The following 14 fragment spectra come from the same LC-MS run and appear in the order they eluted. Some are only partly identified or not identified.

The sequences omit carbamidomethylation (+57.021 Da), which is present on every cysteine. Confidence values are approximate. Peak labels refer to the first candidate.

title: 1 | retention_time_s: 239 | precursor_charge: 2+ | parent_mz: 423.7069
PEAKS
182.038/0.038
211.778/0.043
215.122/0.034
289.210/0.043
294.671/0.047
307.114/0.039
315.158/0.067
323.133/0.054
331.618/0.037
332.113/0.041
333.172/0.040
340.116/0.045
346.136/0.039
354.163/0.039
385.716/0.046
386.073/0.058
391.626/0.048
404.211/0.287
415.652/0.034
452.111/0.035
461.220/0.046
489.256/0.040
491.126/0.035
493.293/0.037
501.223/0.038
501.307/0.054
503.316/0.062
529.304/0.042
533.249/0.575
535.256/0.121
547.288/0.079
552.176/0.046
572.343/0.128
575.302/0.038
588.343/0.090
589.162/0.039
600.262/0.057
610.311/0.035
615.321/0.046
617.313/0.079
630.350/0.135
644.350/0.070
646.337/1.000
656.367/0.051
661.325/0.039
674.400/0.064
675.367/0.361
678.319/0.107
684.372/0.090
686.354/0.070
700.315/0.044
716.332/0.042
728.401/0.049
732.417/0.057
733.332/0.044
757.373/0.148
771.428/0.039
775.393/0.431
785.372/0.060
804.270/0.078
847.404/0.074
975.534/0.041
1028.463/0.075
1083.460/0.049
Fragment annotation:
315.16	y6-17^2
333.17	y3
404.21	y4
533.25	y5
646.34	y6
700.32	b7
757.37	y7-18
775.39	y7
Possible identities:
* AELEAADK, probable
Theoretical neutral mass: 845.4131 Da; Backbone bonds with an ion: 6 of 7

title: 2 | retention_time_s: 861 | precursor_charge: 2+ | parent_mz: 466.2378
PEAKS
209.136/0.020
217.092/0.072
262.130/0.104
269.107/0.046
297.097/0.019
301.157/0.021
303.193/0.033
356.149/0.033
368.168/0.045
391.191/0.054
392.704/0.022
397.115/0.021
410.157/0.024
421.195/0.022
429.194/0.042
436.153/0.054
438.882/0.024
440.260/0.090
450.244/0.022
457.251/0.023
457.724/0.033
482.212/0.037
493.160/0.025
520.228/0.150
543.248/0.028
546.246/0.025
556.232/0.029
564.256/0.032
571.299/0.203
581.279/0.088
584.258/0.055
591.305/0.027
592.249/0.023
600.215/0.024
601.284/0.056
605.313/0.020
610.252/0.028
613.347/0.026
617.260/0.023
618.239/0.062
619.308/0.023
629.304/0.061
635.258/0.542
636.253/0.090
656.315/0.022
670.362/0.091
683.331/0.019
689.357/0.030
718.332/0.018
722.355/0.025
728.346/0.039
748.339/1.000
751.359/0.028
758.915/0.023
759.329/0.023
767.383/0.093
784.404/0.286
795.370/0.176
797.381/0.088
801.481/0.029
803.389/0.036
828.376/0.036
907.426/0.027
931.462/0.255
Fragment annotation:
392.70	y7^2
440.26	y4
457.72	p-17^2
571.30	y5
670.36	y6
728.35	b6
767.38	y7-17
784.40	y7
Possible identities:
* FNVMHVGK, probable
Theoretical neutral mass: 930.4746 Da; Backbone bonds with an ion: 5 of 7

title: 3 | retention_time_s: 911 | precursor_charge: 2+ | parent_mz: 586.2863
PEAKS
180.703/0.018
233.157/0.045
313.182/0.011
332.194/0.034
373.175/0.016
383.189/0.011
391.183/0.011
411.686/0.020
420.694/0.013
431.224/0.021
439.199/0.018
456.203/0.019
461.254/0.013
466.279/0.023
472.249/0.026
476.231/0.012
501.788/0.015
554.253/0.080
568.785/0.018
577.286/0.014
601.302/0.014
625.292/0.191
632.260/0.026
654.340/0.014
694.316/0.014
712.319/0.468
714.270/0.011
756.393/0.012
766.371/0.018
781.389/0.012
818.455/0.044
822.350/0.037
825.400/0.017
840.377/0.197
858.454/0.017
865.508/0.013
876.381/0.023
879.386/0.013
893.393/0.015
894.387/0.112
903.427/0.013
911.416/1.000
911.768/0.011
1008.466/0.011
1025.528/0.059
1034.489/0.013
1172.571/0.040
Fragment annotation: none made
Possible identities: none found

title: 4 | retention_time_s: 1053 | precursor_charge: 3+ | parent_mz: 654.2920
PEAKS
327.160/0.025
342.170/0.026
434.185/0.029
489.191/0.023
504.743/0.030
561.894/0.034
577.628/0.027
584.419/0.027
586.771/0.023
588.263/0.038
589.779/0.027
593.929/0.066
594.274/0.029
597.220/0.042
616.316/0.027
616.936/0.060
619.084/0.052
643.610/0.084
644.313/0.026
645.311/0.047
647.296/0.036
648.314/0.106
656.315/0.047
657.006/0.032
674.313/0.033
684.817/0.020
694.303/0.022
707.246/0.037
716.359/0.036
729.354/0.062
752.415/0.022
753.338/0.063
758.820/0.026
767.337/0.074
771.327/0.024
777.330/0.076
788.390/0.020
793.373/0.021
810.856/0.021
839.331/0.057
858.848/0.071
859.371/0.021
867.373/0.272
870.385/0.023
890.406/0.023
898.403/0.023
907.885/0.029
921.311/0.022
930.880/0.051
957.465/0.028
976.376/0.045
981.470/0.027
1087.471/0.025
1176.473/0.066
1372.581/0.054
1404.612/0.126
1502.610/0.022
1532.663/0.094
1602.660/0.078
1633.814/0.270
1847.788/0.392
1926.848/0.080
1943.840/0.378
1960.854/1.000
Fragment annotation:
597.22	y4
645.31	y10^2
674.31	b12-17^2
694.30	y11-17^2
839.33	y6
867.37	y14^2
890.41	b15^2
976.38	y7
1404.61	y11
1532.66	y12
1602.66	y13-17
1847.79	y15
Possible identities:
* INNSQDISLHNQHDYY, confident
Theoretical neutral mass: 1959.8711 Da; Backbone bonds with an ion: 9 of 15

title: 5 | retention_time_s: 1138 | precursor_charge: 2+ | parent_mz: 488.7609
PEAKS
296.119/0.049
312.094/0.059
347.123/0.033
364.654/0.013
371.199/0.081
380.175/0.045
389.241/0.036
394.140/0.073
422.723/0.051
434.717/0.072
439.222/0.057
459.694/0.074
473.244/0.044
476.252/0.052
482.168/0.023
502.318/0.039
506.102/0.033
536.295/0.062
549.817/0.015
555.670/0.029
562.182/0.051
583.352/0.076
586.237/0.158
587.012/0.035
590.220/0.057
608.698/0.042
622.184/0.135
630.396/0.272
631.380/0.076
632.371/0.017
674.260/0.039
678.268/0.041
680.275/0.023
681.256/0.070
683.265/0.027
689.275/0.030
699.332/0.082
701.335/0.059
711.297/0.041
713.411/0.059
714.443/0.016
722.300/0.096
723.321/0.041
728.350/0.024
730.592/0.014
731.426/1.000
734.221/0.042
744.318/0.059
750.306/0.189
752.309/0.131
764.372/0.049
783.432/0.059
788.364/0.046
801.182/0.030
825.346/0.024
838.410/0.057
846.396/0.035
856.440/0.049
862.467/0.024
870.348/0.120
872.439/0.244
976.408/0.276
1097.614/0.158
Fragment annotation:
389.24	y3
502.32	y4
713.41	y7-18
731.43	y7
862.47	y8
Possible identities:
* NMTGAIEIK, possible

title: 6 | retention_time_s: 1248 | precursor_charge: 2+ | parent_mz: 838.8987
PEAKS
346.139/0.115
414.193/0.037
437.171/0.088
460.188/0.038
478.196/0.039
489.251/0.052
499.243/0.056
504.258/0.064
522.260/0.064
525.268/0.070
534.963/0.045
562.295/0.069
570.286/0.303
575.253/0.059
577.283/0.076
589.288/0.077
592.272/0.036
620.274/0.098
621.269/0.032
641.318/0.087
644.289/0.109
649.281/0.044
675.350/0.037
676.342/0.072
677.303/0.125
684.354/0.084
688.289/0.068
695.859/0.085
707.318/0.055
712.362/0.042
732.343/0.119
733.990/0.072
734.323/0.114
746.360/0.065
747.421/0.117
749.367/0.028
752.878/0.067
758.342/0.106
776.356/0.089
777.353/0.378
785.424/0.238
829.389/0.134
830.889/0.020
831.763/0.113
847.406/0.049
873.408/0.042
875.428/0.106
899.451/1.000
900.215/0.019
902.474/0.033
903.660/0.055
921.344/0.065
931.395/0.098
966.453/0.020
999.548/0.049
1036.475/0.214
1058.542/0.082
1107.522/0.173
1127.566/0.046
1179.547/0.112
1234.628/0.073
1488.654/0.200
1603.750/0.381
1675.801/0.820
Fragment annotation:
499.24	b6
570.29	b7
641.32	b8
712.36	b9
875.43	b10
1036.48	y10
1107.52	y11
1488.65	y16-18
Possible identities:
* GLDAAAAAAYGTPNGNSR, possible

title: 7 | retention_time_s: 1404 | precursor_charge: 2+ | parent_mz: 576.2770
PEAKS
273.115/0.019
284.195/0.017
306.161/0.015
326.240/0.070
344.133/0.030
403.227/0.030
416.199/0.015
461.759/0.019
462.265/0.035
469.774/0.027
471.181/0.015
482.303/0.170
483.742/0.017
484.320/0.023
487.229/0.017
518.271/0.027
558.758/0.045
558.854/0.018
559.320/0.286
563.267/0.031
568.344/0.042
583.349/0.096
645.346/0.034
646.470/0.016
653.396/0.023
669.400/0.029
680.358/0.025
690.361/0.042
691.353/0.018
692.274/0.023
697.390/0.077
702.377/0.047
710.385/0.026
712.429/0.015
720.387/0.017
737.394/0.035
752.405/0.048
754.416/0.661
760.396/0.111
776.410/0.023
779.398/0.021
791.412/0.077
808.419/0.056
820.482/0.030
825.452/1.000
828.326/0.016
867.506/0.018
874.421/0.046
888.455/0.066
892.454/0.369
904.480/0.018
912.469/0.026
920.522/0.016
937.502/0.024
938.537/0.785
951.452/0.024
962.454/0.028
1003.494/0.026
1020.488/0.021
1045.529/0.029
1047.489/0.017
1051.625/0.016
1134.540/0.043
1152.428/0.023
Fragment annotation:
462.27	y4
559.32	y5
690.36	y6
791.41	y7
892.45	y8
1003.49	y9-17
Possible identities:
* MQTTMPPFAK, probable
Theoretical neutral mass: 1150.5515 Da; Backbone bonds with an ion: 5 of 9

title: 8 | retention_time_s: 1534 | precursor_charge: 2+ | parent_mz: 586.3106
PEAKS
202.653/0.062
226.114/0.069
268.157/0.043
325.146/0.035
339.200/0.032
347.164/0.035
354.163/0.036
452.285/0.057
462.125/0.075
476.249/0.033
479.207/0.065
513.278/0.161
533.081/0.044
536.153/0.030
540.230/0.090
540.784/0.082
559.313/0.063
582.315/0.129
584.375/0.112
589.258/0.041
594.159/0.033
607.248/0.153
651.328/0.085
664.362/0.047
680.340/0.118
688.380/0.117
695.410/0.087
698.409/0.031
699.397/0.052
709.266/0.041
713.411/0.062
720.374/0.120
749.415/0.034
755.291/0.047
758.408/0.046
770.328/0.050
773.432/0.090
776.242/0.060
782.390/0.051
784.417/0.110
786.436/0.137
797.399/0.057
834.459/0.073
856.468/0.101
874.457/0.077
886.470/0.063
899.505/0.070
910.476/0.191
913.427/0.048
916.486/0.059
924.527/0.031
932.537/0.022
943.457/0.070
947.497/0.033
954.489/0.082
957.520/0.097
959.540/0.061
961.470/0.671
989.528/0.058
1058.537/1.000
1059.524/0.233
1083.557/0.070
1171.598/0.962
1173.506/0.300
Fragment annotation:
226.11	internal-PGA
339.20	b4
452.29	b5
607.25	y5
910.48	b9
943.46	y9-18
961.47	y9
1058.54	y10
Possible identities:
* LPGALLETDDK, likely

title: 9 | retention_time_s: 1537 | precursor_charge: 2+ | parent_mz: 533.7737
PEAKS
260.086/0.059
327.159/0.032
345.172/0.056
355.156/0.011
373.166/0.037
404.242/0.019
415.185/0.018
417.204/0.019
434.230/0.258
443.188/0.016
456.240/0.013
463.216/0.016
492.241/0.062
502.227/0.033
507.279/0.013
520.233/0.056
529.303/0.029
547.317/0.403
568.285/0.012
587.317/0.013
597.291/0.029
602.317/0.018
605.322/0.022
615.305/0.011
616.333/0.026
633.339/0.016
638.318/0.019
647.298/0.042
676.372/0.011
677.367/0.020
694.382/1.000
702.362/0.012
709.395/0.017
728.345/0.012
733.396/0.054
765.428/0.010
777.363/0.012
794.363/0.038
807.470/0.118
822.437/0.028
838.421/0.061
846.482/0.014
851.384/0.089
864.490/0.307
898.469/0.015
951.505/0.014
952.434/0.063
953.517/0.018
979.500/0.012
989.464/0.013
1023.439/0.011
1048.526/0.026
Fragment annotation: none made
Possible identities: unidentified

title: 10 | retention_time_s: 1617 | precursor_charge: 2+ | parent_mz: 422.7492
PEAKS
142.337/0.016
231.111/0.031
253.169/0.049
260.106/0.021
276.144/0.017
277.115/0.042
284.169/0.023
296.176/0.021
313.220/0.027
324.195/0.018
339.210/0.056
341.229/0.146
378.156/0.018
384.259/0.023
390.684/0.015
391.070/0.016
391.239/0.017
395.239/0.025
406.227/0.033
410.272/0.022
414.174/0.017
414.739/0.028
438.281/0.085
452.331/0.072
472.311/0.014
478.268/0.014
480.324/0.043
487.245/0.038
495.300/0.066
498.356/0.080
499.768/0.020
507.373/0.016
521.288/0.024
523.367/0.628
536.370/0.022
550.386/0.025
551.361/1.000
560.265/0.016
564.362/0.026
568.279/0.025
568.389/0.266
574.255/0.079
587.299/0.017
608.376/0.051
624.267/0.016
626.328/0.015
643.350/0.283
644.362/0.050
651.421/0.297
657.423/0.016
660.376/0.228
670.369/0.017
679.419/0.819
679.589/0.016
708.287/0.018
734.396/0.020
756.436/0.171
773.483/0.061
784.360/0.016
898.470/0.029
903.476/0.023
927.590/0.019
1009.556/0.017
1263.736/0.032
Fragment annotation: none made
Possible identities: no reliable match

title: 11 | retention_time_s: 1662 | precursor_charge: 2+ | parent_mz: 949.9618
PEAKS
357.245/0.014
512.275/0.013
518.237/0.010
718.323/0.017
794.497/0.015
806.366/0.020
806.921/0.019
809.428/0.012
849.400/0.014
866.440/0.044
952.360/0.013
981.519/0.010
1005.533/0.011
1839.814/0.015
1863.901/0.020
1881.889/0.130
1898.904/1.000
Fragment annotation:
357.25	y3
849.40	y7-17
866.44	y7
Possible identities:
* TTAENAFNAIENHEPLK, possible

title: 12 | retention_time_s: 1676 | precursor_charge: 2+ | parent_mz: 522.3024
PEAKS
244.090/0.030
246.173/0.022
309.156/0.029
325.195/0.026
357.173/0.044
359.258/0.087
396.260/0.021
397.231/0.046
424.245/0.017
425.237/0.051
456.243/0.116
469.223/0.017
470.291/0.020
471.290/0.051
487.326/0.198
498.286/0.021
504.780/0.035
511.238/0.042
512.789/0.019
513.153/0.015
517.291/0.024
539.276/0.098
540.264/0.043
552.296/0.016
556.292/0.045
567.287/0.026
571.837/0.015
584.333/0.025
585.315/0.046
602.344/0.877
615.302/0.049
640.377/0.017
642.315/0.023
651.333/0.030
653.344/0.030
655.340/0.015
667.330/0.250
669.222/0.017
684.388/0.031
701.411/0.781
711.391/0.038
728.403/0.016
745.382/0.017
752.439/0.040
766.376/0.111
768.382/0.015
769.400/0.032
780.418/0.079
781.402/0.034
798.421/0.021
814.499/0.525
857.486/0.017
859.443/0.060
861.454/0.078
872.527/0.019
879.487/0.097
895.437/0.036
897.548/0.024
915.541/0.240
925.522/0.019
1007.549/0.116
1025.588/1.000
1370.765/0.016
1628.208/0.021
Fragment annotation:
244.09	internal-DQ
357.17	internal-DQL
359.26	y3
424.25	b4-18
425.24	b4-17
456.24	internal-LVDQ
470.29	y4-17
487.33	y4
539.28	b5-18
540.26	b5-17
584.33	y5-18
585.32	y5-17
602.34	y5
667.33	b6-18
684.39	y6-17
701.41	y6
780.42	b7-18
781.40	b7-17
798.42	b7
814.50	y7
879.49	b8-18
897.55	y8-18
915.54	y8
Possible identities:
* QTLVDQLVK, confident
Theoretical neutral mass: 1042.6023 Da; Backbone bonds with an ion: 7 of 8

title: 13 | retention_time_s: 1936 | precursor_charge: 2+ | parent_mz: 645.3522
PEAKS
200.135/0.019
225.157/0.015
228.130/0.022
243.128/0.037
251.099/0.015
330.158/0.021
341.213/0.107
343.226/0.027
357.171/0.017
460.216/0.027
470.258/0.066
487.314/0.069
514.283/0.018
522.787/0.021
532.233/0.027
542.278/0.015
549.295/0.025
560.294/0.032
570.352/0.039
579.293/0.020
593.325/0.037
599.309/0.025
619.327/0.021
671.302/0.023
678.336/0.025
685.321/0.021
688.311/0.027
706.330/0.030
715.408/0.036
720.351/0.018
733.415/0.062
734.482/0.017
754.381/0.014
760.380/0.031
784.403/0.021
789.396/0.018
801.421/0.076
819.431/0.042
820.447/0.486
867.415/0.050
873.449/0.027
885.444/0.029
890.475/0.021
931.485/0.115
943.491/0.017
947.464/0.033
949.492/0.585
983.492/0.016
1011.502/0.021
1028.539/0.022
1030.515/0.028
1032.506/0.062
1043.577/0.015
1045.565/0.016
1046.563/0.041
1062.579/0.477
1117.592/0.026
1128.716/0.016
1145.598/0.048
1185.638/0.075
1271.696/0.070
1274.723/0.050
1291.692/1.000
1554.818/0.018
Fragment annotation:
200.14	a2
228.13	b2
341.21	b3
343.23	y3-18
470.26	b4
522.79	y10-18^2
715.41	y7-18
733.42	y7
801.42	b7
820.45	y8
931.49	y9-18
949.49	y9
1030.52	b10
1045.57	y10-17
1062.58	y10
Possible identities:
* QVIESFPAGTLK, unlikely
* QVISEFPAGTLK, unlikely

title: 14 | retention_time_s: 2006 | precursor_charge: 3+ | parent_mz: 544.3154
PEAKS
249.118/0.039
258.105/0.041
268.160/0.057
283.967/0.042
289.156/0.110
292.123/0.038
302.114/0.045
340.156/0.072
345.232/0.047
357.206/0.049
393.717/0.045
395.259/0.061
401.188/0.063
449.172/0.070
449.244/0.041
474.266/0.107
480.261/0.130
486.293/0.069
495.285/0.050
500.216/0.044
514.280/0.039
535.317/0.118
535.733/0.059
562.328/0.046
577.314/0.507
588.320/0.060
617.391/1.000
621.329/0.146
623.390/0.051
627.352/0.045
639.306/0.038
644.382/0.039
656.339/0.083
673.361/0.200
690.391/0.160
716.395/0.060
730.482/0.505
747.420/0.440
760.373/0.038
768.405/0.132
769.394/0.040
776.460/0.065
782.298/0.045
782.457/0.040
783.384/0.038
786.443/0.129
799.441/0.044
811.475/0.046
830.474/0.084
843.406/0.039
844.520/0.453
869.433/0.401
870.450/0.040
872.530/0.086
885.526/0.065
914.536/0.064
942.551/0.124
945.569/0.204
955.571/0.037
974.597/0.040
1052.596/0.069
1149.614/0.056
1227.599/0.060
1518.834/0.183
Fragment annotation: none made
Possible identities: no peptide assigned

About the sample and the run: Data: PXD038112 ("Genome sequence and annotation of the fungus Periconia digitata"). The analysed material came from Periconia digitata. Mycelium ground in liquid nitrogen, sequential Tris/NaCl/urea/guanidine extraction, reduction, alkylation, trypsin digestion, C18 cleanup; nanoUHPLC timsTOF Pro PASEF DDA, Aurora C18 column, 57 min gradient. Sample details: strain: Y3 (CNCM I-4278); material: mycelium. Peptides were produced with trypsin as the protease. The measurements were made on timsTOF Pro.